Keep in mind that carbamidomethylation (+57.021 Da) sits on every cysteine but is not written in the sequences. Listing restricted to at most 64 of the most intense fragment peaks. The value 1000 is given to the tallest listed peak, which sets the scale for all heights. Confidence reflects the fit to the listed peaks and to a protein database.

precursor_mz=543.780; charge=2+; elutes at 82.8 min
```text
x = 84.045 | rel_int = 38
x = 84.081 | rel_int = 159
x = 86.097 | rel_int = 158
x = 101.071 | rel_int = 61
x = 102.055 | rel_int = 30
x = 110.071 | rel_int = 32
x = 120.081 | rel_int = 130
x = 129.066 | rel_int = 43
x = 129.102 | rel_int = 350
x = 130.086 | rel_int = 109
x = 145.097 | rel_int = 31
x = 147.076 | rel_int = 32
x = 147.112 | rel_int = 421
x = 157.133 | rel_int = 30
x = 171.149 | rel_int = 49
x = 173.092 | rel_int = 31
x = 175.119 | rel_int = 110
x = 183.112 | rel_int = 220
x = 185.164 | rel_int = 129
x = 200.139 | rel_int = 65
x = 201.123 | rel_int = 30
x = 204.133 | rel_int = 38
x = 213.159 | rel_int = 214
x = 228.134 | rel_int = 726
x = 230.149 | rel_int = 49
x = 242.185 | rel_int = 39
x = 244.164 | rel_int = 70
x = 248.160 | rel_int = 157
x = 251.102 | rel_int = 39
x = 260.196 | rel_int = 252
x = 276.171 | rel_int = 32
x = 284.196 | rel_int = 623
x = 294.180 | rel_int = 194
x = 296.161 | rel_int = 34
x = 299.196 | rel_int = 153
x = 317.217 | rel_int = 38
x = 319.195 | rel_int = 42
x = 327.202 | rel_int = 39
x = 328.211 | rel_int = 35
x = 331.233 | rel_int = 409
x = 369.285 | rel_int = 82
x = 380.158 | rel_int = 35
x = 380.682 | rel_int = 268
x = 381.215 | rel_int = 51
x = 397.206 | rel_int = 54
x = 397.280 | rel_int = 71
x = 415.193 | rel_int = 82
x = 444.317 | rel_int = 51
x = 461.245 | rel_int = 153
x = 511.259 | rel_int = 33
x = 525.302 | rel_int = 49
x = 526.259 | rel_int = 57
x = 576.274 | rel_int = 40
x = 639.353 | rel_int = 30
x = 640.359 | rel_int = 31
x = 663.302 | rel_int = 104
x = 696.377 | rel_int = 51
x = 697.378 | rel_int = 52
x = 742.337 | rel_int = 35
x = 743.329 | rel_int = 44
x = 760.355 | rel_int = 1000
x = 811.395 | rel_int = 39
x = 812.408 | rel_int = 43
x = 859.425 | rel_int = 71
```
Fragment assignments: y1 +R at 175.119, y4 +SQA at 461.245, y5 +D at 576.274, y6 +S at 663.302, y7 +P at 760.355, y7++ at 380.682, y8 +V at 859.425, b2 +GA at 129.066, b3 +V at 228.134, b4 +V at 327.202, y7-NH3 at 743.329, a2 at 101.071, a3 at 200.139, immonium Q-NH3 at 84.045
Candidate peptides: {"GAVVPSDSQAR": 0.99}
Modifications: none
Molecular formula: C44H75N15O17
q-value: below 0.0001
Observed mass: 1085.545 Da
Residues whose order the peaks leave open: G1-A2, S8-A10

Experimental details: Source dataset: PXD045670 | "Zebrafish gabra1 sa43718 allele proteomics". The sample was obtained from Danio rerio. Conditions of this sample: material: whole brain homogenate. The peptides come from proteins digested with trypsin. MS instrument: Q Exactive.